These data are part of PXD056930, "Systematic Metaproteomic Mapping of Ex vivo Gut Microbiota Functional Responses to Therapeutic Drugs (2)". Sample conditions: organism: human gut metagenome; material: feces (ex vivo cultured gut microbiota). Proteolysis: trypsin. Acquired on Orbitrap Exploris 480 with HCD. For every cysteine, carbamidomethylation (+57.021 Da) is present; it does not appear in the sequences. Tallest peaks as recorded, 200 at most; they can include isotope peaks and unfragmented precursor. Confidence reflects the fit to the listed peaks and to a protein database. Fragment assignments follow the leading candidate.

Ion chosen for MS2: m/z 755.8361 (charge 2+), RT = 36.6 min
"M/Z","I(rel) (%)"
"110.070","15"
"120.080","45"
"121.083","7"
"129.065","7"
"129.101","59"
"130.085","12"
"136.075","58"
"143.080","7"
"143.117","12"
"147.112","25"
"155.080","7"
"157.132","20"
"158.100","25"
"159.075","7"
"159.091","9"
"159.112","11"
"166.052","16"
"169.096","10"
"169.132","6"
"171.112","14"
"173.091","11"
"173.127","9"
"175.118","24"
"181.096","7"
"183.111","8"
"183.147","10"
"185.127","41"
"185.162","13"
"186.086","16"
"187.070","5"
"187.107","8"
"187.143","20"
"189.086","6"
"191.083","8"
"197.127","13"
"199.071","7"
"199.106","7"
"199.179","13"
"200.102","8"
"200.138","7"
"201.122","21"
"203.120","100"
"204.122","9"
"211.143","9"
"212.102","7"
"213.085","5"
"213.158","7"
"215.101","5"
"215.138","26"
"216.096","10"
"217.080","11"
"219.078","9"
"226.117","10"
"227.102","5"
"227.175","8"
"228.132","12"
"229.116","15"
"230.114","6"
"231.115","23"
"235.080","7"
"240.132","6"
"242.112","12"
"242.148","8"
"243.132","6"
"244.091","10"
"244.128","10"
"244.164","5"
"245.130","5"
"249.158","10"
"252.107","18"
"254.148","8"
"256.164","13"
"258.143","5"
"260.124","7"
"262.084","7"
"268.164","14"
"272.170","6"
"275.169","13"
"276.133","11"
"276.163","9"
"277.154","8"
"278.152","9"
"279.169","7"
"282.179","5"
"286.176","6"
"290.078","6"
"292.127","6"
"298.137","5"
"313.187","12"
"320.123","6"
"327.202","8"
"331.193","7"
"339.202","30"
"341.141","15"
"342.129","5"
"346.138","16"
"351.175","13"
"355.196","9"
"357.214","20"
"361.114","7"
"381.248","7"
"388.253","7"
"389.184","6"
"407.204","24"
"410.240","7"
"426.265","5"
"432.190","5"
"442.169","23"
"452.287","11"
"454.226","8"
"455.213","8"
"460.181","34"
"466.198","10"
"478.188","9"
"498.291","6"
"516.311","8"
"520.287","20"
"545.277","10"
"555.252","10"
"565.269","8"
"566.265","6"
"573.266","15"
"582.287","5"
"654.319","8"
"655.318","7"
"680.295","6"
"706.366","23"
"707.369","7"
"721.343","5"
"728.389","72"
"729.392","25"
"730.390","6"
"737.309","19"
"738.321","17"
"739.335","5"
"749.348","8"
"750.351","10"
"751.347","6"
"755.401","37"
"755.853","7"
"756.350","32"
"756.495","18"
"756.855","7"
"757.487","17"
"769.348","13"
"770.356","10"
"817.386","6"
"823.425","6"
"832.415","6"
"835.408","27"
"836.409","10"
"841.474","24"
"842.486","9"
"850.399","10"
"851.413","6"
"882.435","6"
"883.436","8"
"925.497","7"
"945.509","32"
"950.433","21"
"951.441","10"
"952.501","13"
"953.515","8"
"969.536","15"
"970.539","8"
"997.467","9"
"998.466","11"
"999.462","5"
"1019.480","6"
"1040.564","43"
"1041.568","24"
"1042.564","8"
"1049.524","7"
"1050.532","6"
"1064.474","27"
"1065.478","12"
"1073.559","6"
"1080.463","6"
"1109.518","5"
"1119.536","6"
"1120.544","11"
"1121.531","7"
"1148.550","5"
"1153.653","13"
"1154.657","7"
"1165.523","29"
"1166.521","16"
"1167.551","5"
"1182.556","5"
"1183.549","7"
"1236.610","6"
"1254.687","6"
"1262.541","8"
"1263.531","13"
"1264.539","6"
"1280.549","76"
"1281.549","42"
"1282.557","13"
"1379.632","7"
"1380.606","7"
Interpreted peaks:
175.118  y1
276.163  y2
407.204  y3
520.287  y4
706.366  y5
835.408  y6
950.433  y7
1064.474  y8
1165.523  y9
1280.549  y10
231.115  b2
346.138  b3
1262.541  y10-18
1263.531  y10-17
203.120  a2
159.091  imm(W)
204.122  a2 iso1
707.369  y5 iso1
836.409  y6 iso1
951.441  y7 iso1
1065.478  y8 iso1
1166.521  y9 iso1
1264.539  y10-17 iso1
1281.549  y10 iso1
1282.557  y10 iso2
Best candidate: MVDTNDEWIMTR, near certain
Modified residues: none; Calculated monoisotopic mass: 1509.6592 Da; Error: -1.0 ppm; Share of listed intensity explained: 22%; Neutral mass: 1509.658 Da